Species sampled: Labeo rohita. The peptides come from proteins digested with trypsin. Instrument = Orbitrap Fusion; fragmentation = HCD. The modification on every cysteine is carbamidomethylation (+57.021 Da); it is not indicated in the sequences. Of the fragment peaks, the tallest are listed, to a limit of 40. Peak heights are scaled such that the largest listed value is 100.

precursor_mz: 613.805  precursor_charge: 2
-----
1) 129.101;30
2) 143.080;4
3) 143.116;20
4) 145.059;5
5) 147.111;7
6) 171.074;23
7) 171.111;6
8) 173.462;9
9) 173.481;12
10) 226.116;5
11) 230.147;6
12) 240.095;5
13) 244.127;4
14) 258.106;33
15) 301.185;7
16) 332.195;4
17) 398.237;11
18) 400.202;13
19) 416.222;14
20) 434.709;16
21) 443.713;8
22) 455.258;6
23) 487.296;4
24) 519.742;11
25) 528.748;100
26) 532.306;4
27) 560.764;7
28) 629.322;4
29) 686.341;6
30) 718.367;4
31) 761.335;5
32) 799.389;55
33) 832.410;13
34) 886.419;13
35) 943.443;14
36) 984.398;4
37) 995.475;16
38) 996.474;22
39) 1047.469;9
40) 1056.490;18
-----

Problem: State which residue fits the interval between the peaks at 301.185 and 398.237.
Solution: The two peaks differ by 97.052; this matches proline (P), residue mass 97.053.

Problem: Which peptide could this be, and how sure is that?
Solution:
  GLP(+15.99)GSP(+15.99)GSSGPPGK - 0.90

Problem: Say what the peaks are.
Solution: 129.10 is y1-H2O | 143.08 is P(+15.99)G-CO internal | 143.12 is a2 | 145.06 is GS internal | 147.11 is y1 | 171.07 is P(+15.99)G internal | 171.11 is b2 | 240.10 is P(+15.99)GS-H2O internal | 258.11 is P(+15.99)GS internal | 301.19 is y3 | 398.24 is y4 | 400.20 is y9++ | 434.71 is y10-H2O++ | 443.71 is y10++ | 455.26 is y5 | 519.74 is y12-H2O++ | 528.75 is y12++ | 629.32 is y7 | 686.34 is y8 | 799.39 is y9 | 886.42 is y10 | 943.44 is y11 | 1056.49 is y12

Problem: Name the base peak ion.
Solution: Peak m/z 528.748 -> y12++: the last 12 residues (PGSPGSSGPPGK), charge 2+.

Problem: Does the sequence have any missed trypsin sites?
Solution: Zero.